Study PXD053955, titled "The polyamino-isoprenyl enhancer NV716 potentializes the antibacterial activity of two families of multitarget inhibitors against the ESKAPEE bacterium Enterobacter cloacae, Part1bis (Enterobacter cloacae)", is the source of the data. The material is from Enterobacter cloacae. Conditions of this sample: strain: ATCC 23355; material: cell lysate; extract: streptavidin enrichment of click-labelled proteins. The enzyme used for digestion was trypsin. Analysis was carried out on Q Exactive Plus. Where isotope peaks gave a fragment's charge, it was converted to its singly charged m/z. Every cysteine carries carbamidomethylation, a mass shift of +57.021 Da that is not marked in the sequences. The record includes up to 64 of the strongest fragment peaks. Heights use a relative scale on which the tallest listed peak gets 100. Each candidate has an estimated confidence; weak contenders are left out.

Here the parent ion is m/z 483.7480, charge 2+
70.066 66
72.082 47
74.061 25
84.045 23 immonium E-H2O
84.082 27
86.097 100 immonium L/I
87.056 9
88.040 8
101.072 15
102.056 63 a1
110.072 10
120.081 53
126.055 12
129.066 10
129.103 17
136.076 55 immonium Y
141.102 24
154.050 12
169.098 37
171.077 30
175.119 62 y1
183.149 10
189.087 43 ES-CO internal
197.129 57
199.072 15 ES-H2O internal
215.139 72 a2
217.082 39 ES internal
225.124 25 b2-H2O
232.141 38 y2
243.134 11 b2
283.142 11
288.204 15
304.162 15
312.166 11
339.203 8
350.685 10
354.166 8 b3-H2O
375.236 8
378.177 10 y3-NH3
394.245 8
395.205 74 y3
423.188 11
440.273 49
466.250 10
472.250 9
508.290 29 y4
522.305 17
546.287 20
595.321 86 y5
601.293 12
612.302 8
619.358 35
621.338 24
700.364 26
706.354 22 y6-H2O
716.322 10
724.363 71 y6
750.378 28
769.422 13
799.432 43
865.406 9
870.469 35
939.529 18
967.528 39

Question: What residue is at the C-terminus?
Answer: Arginine [R].

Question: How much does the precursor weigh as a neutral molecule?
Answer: 965.481 Da, which is the difference m/z − 1.00728 multiplied by 2.

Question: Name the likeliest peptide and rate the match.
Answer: ELESLYGR [0.99]